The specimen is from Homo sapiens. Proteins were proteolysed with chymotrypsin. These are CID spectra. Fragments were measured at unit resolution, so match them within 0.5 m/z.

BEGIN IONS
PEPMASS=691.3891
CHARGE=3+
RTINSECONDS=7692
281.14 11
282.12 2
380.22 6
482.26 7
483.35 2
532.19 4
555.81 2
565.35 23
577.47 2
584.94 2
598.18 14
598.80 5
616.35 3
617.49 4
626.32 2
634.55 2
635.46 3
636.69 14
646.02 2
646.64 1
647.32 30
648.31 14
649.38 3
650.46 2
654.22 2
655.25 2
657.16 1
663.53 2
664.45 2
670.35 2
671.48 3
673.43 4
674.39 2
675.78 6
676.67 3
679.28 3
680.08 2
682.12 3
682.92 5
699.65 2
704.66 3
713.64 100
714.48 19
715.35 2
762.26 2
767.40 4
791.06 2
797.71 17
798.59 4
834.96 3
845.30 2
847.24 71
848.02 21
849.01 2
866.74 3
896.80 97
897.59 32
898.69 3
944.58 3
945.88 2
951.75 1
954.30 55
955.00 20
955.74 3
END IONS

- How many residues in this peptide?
  Peptide length = 19 residues.

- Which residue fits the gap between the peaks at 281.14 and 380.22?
  The residue matching the gap of 99.08 is valine (V), residue mass 99.07.

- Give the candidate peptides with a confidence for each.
  KPARVILQDFTGVPAVVDF, very high

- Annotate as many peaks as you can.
  y2 = 281.14, y3 = 380.22, b16+++ = 565.35, b17+++ = 598.18, b11++ = 635.46, b18+++ = 636.69, y6 = 647.32, y6 isotope = 648.31, b13++ = 713.64, b15++ = 797.71, b16++ = 847.24, b17++ = 896.80, b18++ = 954.30

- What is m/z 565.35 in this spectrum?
  m/z 565.35 is labelled b16+++, which refers to the first 16 residues (KPARVILQDFTGVPAV), charge 3+.

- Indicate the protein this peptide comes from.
  Cytoplasmic aconitate hydratase (ACO1, P21399), residues 79 to 97.